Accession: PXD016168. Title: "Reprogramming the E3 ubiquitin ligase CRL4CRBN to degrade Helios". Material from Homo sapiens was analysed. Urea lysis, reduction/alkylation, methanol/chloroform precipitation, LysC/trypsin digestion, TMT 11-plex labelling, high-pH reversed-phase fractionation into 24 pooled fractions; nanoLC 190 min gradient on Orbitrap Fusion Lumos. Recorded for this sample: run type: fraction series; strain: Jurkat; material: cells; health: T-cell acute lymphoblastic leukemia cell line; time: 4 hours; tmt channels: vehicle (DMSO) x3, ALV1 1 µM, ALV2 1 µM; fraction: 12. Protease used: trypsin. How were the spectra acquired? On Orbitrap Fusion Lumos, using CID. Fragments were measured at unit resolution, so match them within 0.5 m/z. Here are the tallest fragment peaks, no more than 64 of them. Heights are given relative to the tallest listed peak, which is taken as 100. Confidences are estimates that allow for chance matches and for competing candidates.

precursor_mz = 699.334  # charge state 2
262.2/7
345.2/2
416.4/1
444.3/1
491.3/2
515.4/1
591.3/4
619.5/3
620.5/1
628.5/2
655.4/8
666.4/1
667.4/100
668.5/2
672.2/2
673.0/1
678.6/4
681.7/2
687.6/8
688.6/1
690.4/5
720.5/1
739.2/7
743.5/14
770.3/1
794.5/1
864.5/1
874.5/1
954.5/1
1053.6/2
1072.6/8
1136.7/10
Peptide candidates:
#1 (tmt)-DVAIDMM(ox)DSR, 80%
#2 (tmt)-DVAIDM(ox)MDSR, 20%
The fragments leave the site open.
Fragment matches for the first candidate: {"y2+": 262.2, "a2+": 416.4, "b4+": 628.5, "y5+": 655.4, "precursor-H2O++": 690.4, "b5+": 743.5, "b6+": 874.5, "b8+": 1136.7}